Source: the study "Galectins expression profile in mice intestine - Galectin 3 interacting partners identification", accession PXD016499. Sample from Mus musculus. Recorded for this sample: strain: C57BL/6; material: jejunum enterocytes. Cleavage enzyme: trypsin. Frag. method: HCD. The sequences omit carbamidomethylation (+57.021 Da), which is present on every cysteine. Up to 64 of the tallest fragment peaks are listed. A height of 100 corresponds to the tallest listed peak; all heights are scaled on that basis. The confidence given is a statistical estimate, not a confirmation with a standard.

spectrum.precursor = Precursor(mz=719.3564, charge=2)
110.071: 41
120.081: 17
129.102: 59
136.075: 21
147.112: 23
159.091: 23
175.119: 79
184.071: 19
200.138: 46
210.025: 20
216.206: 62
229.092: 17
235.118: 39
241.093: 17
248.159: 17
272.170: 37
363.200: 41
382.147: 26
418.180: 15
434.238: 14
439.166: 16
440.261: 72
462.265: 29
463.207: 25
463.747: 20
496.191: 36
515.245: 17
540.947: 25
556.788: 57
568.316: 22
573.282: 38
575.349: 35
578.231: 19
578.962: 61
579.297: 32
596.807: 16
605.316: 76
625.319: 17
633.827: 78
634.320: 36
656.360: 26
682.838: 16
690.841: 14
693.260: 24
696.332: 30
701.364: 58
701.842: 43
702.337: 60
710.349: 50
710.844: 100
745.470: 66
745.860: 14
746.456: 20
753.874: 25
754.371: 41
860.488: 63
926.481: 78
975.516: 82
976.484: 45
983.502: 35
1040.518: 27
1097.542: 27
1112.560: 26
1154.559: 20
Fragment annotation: imm H 110.071 | y1 175.119 | b3 229.092 | int. PH 235.118 | y3 363.200 | y4 462.265 | b5 463.207 | y10^2+ 556.788 | y5 575.349 | b6 578.231 | y11-NH3^2+ 596.807 | y11^2+ 605.316 | y12-NH3^2+ 625.319 | y12^2+ 633.827 | y13^2+ 690.841 | b7 693.260 | parent-H2O^2+ 710.349 | parent-NH3^2+ 710.844 | y7 745.470 | y8 860.488 | y9 975.516 | y10 1112.560
Peptide call: GNGPHDN[Deamidated]GIIVSTR, 99%
Calculated monoisotopic mass: 1436.7008 Da
Mass error: -1.8 ppm
Explained intensity: 42%
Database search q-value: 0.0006
Protein match: Plexin-B2 (Plxnb2, B2RXS4)
Location: 173-186
Protein's organism: Mus musculus
Precursor neutral mass: 1436.698 Da
Order taken from the database: G8-I9, S12-T13